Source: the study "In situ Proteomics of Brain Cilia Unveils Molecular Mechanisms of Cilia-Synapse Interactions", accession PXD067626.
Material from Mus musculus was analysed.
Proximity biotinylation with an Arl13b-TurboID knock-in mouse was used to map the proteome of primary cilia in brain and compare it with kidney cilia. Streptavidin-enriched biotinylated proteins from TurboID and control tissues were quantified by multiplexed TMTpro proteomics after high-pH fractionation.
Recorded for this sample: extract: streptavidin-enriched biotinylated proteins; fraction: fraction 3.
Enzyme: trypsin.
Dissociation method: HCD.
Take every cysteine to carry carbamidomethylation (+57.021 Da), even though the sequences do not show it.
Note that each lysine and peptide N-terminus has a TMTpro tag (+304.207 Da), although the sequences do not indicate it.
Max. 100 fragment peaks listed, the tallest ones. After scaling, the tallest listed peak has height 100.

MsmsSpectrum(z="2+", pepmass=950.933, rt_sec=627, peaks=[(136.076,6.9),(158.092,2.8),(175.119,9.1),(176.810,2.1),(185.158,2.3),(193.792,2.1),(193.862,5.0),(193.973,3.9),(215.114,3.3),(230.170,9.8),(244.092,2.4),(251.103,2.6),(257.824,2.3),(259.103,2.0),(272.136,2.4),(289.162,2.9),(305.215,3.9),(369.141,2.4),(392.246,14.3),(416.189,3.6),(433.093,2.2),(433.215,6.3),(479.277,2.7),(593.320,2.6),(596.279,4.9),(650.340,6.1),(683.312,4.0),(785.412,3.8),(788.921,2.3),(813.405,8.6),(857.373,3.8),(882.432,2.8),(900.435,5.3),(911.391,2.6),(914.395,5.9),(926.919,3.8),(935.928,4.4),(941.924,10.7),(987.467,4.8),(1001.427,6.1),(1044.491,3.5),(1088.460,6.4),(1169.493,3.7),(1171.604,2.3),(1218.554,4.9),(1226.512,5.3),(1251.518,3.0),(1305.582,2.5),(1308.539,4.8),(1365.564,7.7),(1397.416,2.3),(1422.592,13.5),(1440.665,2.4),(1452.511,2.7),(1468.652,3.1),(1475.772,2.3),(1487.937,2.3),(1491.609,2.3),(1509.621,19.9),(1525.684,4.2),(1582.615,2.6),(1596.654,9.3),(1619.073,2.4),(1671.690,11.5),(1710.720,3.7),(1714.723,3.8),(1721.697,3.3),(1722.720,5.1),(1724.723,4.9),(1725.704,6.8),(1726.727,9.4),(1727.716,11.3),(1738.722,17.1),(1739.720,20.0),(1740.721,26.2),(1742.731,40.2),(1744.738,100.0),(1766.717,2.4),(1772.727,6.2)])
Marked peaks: 1509.621 is y17 | 392.246 is b1 | 1422.592 is y16 | 1727.716 is b17 iso1 | 941.924 is p-18^2 | 1726.727 is b17 | 175.119 is y1 | 813.405 is b6 | 1365.564 is y15 | 136.076 is Imm-Y | 1088.460 is y12 | 433.215 is y5 | 1001.427 is y11 | 650.340 is b5 | 914.395 is y10 | 900.435 is b7 | 1218.554 is b11 | 596.279 is y6 | 987.467 is b8 | 1308.539 is y14 | 1525.684 is b14 | 683.312 is y7 | 305.215 is tag ion | 785.412 is a6 | 857.373 is y9 | 416.189 is y5-17 | 1044.491 is b9 | 215.114 is y2-17 | 1468.652 is b13 | 1251.518 is y13 | 289.162 is y3 | 158.092 is y1-17 | 882.432 is b7-18 | 479.277 is b2 | 593.320 is b4 | 1305.582 is b12 | 272.136 is y3-17 | 1491.609 is y17-18 | 259.103 is int SGGG
Top candidate: SSGGGYSSGSSSYGSGGR (almost certain)
Modified residues: only the fixed ones | Formula: C70[13C]7H118N22[15N]2O32 | Calculated monoisotopic mass: 1899.8520 Da | Share of listed intensity explained: 40% | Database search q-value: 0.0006 | Source protein: Keratin, type II cytoskeletal 2 epidermal (KRT2, P35908) | Location: 527-544 | Species: Homo sapiens | Observed mass: 1899.851 Da | Specificity: one end was not made by the enzyme | Order taken from the database: none